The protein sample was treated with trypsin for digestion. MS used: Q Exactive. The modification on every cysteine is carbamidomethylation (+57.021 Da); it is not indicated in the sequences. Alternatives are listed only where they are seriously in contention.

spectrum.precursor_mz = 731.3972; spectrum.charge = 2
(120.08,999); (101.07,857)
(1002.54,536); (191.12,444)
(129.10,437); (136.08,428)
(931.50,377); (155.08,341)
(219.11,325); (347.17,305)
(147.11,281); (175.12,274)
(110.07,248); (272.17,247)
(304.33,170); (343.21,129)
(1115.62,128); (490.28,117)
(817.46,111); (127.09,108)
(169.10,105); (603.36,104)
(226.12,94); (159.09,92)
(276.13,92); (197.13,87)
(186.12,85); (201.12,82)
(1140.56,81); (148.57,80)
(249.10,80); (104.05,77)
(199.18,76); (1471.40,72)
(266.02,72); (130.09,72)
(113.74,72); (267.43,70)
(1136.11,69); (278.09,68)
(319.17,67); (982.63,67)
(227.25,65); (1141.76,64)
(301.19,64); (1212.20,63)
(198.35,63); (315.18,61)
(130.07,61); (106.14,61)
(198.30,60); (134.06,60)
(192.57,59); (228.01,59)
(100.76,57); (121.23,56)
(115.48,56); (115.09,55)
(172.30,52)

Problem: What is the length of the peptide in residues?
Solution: 13 residues long.

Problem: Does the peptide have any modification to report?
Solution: Nope.

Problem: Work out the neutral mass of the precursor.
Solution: 1460.780 Da, calculated as (m/z − 1.00728) × 2.

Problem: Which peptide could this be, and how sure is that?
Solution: AFQIANDVLFAPR - 99%

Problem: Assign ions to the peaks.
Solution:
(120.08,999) imm. F; (101.07,857) imm. Q
(1002.54,536) y9; (191.12,444) a2
(129.10,437) none; (136.08,428) none
(931.50,377) y8; (155.08,341) none
(219.11,325) b2; (347.17,305) b3
(147.11,281) none; (175.12,274) y1
(110.07,248) none; (272.17,247) y2
(304.33,170) none; (343.21,129) y3
(1115.62,128) y10; (490.28,117) y4
(817.46,111) y7; (127.09,108) none
(169.10,105) AP internal; (603.36,104) y5
(226.12,94) none; (159.09,92) none
(276.13,92) FQ internal; (197.13,87) none
(186.12,85) none; (201.12,82) none
(1140.56,81) none; (148.57,80) none
(249.10,80) none; (104.05,77) none
(199.18,76) none; (1471.40,72) none
(266.02,72) none; (130.09,72) none
(113.74,72) none; (267.43,70) none
(1136.11,69) none; (278.09,68) none
(319.17,67) none; (982.63,67) none
(227.25,65) none; (1141.76,64) none
(301.19,64) none; (1212.20,63) none
(198.35,63) none; (315.18,61) none
(130.07,61) none; (106.14,61) none
(198.30,60) none; (134.06,60) none
(192.57,59) none; (228.01,59) none
(100.76,57) none; (121.23,56) none
(115.48,56) none; (115.09,55) none
(172.30,52) none

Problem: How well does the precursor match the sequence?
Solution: +1.5 ppm, based on a calculated m/z of 731.3961.

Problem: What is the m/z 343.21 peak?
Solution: m/z 343.21 = y3; the last 3 residues (APR), charge 1+.